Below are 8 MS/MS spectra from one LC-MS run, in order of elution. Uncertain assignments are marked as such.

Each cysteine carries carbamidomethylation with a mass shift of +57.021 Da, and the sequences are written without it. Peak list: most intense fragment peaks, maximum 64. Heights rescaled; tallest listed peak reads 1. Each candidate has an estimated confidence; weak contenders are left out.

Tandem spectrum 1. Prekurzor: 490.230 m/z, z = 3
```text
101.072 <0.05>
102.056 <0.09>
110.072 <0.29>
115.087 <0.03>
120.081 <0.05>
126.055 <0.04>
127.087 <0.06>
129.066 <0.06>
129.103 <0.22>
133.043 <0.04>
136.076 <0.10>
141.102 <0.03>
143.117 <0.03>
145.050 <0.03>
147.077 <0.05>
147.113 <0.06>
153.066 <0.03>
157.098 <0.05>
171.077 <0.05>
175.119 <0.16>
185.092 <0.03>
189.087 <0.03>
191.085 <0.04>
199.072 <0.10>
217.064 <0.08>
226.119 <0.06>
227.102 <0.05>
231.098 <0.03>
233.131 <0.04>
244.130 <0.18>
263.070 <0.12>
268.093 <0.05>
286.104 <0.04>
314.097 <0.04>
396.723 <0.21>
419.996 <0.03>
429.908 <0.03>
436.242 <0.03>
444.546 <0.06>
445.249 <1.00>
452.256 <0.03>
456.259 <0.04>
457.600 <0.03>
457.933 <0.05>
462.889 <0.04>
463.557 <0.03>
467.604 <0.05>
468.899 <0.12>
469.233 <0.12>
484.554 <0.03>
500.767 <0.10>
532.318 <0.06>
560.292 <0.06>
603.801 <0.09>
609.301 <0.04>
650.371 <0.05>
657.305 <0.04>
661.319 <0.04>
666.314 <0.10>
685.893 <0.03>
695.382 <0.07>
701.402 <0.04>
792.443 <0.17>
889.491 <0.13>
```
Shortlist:
1. M(+15.99)DSTEPPYSQK(+14.02)R (very likely, 85%)
Modifications: oxidation on M1 and methylation on K11; Molecular formula: C61H97N17O23S; Calculated mass: 1467.6664 Da
Fragment annotation:
y_1 +R 175.119
y_4 +SQK(+14.02) 532.318
y_5 +Y 695.382
y_6 +P 792.443
y_6(2+) 396.723
y_7 +P 889.491
y_7(2+) 445.249
y_9(2+) +TE 560.292
y_10(2+) +S 603.801
y_11(2+) +D 661.319
b_2 +M(+15.99)D 263.070
y_7-18(2+) 436.242
y_8-18(2+) 500.767
b_2-64 199.072
b_3-64 286.104
precursor-64(3+) 468.899
precursor-17(3+) 484.554
int. ST-18 171.077
int. ST 189.087
int. EP 227.102
int. TE 231.098
immonium Q 101.072
immonium E 102.056
immonium Y 136.076
precursor-64(3+)+i 469.233

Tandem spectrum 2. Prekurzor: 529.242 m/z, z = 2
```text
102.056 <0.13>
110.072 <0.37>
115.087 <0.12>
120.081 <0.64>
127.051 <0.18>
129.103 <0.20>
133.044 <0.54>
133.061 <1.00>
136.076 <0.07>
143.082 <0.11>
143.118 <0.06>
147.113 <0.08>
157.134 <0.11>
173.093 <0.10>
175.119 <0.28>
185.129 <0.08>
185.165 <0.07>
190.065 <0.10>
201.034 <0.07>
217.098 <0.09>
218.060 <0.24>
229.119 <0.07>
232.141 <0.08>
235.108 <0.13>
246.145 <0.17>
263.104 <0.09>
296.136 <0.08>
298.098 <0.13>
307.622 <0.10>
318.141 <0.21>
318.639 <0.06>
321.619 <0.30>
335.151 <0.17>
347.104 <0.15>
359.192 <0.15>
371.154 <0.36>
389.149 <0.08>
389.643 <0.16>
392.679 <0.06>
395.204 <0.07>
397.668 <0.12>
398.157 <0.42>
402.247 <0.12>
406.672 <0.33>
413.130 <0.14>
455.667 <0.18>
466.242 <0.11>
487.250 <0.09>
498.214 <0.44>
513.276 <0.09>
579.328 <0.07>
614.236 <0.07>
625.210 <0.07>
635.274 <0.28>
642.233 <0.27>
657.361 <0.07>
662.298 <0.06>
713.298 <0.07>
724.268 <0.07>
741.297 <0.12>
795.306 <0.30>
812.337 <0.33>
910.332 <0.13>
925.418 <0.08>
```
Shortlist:
1. CGETGHVAIN (near certain, 99%)
Modifications: only the fixed ones; Molecular formula: C42H68N14O16S; Calculated mass: 1056.4658 Da; Termini: one end was not made by the enzyme
Fragment annotation:
y_1 +N 133.061
y_2 +I 246.145
b_2 +CG 218.060
b_3 +E 347.104
b_6 +TGH 642.233
b_6(2+) 321.619
b_7 +V 741.297
b_7(2+) 371.154
b_8 +A 812.337
b_8(2+) 406.672
b_9 +I 925.418
y_2-17 229.119
b_8-18(2+) 397.668
a_1 133.044
a_2 190.065
a_6 614.236
int. AI-28 157.134
int. AI 185.129
int. TGH 296.136
int. TGHV 395.204
immonium E 102.056
immonium H 110.072

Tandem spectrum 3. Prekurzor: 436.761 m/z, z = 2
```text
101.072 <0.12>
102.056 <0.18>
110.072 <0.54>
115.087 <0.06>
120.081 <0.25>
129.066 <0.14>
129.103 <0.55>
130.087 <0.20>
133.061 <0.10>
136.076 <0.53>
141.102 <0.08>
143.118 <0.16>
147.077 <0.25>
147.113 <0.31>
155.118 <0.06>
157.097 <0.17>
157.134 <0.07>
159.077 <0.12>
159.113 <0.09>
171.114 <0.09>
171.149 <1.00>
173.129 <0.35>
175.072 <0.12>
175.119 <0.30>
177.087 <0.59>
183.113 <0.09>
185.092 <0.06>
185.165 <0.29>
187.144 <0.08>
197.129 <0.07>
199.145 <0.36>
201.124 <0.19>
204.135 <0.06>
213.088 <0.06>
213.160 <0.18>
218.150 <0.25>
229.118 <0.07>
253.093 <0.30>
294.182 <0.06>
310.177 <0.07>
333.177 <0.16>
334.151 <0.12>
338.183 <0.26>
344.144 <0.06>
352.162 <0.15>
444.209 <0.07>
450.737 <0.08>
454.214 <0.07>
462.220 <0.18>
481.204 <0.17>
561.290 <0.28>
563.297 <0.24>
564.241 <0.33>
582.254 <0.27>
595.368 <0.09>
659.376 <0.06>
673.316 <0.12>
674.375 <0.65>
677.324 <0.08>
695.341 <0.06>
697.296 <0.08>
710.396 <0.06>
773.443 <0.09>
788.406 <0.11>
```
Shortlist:
1. VVIVEDAK (near certain, 99%)
Modifications: none; Molecular formula: C39H69N9O13; Calculated mass: 871.5015 Da; Termini: one end was not made by the enzyme
Fragment annotation:
y_1 +K 147.113
y_2 +A 218.150
y_3 +D 333.177
y_4 +E 462.220
y_5 +V 561.290
y_6 +I 674.375
y_7 +V 773.443
b_2 +VV 199.145
y_1-18 129.103
y_1-17 130.087
y_2-17 201.124
y_4-18 444.209
a_2 171.149
int. VED 344.144
immonium E 102.056

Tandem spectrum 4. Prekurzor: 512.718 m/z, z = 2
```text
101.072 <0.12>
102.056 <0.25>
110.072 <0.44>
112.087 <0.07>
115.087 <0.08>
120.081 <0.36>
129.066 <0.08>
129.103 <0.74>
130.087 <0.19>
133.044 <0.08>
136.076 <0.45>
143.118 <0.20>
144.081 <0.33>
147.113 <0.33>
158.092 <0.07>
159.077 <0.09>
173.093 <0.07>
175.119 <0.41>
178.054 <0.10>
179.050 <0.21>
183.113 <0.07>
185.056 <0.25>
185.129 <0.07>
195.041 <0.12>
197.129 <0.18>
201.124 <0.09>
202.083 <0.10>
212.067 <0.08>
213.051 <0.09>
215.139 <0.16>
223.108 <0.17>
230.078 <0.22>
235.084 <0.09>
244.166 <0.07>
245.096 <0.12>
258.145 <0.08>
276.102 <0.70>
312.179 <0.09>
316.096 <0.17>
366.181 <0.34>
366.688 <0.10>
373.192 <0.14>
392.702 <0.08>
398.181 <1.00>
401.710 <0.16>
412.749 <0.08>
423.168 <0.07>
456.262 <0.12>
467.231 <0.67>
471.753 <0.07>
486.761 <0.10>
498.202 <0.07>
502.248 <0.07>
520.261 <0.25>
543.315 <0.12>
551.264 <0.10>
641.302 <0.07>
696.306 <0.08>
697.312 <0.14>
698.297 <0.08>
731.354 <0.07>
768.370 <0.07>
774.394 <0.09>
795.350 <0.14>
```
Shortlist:
1. DNPM(+15.99)KFPC (near certain, 99%)
Modifications: oxidation on M4; Molecular formula: C43H65N11O14S2; Calculated mass: 1023.4154 Da; Termini: one end was not made by the enzyme
Fragment annotation:
y_1 +C 179.050
y_2 +P 276.102
y_3 +F 423.168
y_4 +K 551.264
y_5 +M(+15.99) 698.297
y_6 +P 795.350
y_6(2+) 398.181
b_2 +DN 230.078
y_6-64 731.354
y_6-64(2+) 366.181
b_2-18 212.067
b_2-17 213.051
a_2 202.083
int. PM(+15.99)K 373.192
int. PM(+15.99)KF 520.261
immonium F 120.081
immonium C(cam) 133.044

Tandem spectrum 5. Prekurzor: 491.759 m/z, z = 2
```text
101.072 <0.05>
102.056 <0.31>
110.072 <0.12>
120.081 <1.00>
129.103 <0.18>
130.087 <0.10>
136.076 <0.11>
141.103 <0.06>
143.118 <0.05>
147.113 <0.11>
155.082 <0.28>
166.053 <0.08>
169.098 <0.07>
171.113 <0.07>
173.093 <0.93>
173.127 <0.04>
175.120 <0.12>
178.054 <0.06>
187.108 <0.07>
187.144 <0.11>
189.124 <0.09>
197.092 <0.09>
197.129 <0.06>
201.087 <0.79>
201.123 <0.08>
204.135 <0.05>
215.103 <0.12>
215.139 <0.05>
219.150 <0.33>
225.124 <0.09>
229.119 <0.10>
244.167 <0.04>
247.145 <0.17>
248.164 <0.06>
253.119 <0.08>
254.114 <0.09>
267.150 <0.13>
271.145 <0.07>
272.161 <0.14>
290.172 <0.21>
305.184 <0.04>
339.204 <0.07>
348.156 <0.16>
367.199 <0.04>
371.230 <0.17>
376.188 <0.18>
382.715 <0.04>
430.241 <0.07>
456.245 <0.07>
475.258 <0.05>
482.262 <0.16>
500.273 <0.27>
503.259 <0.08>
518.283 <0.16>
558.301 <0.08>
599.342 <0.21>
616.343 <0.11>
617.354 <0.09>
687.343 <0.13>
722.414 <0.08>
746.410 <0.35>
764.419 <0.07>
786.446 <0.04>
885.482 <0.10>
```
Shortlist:
1. TLGPVM(+15.99)YGK isolated at M+1 (likely, 70%)
Fragment annotation:
y_1 +K 147.113
y_2 +G 204.135
y_3 +Y 367.199
b_2 +TL 215.139
b_3 +G 272.161
y_1-18 129.103
y_1-17 130.087
y_2-17 187.108
b_2-18 197.129
a_2 187.144
a_3 244.167
immonium Y 136.076

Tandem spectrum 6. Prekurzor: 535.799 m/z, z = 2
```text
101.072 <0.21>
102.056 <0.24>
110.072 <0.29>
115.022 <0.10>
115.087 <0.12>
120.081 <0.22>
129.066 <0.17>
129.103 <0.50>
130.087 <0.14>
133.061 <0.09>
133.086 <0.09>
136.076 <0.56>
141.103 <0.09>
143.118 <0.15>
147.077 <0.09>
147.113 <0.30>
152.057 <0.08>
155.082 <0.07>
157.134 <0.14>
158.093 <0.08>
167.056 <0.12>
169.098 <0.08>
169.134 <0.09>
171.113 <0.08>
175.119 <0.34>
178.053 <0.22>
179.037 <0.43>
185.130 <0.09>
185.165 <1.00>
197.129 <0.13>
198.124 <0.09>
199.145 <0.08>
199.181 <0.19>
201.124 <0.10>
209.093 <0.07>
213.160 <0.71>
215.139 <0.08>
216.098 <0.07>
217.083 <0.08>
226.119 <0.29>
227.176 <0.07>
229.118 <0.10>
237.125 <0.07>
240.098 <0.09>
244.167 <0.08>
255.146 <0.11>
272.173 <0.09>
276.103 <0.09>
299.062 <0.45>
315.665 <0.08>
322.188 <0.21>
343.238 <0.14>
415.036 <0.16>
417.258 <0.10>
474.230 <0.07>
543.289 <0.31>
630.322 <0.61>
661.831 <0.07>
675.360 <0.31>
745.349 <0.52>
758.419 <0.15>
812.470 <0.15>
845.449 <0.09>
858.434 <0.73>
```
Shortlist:
1. VLLDSPSSPR (near certain, 99%)
Modifications: none; Molecular formula: C46H79N13O16; Calculated mass: 1069.5768 Da; Termini: one end was not made by the enzyme
Fragment annotation:
y_1 +R 175.119
y_2 +P 272.173
y_5 +PSS 543.289
y_6 +S 630.322
y_6(2+) 315.665
y_7 +D 745.349
y_8 +L 858.434
b_2 +VL 213.160
y_1-17 158.093
y_2-17 255.146
a_2 185.165

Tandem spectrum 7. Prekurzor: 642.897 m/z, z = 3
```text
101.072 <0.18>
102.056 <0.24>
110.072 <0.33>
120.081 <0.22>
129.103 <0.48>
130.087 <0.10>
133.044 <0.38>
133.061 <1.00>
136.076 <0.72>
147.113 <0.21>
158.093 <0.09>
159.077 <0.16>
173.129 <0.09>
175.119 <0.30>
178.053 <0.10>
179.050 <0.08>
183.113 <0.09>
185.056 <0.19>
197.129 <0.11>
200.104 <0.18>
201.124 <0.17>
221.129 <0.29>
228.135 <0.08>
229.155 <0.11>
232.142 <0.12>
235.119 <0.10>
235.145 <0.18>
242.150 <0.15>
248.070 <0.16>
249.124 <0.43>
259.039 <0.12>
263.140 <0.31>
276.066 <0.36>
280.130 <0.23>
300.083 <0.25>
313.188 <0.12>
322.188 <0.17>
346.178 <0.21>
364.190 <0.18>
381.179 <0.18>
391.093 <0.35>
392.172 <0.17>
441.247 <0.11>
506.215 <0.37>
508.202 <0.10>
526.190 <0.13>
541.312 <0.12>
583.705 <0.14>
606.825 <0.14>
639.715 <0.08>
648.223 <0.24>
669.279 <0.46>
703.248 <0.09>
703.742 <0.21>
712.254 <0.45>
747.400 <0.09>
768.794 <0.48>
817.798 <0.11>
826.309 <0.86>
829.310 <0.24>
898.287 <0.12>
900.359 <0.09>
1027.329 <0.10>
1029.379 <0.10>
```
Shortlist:
1. DCDLQEDEACYNCGR with a sodium ion in place of a proton (+21.982 Da) (unlocalised) (very likely, 90%)
Fragment annotation:
y_1 +R 175.119
y_2 +G 232.142
y_3 +C 392.172
y_4 +N 506.215
y_5 +Y 669.279
y_6 +C 829.310
y_9(2+) +D(+21.98)EA 583.705
y_10(2+) +E 648.223
y_11(2+) +Q 712.254
y_12(2+) +L 768.794
y_13(2+) +D 826.309
b_2 +DC 276.066
b_3 +D 391.093
b_7 898.287
b_8 +E 1027.329
y_1-17 158.093
y_10-17(2+) 639.715
y_11-18(2+) 703.248
y_11-17(2+) 703.742
y_13-17(2+) 817.798
a_2 248.070
int. LQ 242.150
int. LQED(+21.98) 508.202
immonium Q 101.072
immonium E 102.056
immonium C(cam) 133.044
immonium Y 136.076

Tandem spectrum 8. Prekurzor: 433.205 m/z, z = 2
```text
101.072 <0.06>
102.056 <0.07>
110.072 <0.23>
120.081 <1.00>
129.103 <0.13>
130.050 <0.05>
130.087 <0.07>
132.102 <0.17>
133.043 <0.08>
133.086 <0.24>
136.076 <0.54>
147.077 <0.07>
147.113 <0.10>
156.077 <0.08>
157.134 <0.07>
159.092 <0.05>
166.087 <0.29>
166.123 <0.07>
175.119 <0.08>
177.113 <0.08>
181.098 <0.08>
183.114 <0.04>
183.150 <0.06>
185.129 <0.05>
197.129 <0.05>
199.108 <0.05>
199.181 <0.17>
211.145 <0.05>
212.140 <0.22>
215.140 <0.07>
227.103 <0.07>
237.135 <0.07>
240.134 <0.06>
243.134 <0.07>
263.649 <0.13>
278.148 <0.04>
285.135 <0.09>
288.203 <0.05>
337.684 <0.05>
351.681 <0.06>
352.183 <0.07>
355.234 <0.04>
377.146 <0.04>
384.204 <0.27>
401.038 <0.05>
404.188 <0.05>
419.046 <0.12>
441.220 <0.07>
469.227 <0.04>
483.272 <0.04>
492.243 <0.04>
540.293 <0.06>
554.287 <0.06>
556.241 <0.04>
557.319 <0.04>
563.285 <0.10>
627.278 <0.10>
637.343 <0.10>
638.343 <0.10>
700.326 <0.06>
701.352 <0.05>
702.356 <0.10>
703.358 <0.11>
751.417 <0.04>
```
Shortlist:
1. VFHVGCF (toss-up, 50%)
Fragment annotation:
y_1 +F 166.087
b_3 +VFH 384.204
b_4 +V 483.272
b_5 +G 540.293
b_6 +C 700.326
immonium H 110.072
immonium F 120.081
immonium C(cam) 133.043

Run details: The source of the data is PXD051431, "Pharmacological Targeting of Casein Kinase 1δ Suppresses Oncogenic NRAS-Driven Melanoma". The sample originates from Homo sapiens. The study asks how oncogenic NRAS Q61 mutants are stabilised in melanoma and identifies CK1δ and the deubiquitinase USP46 as regulators. Tandem affinity purification coupled to mass spectrometry was used to find interactors of FLAG-S-tagged NRAS Q61R and USP46, compared with an empty vector control, in melanoma cells. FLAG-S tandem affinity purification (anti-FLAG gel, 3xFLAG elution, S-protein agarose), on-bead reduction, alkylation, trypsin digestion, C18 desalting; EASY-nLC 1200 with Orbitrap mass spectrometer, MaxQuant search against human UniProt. Conditions of this sample: strain: SK-MEL-103; material: cells; treatment: bait: empty vector (FLAG-S); extract: tandem affinity purification (anti-FLAG then S-protein). Proteins were cut into peptides with trypsin. The instrument was Q Exactive, and the fragmentation method was HCD.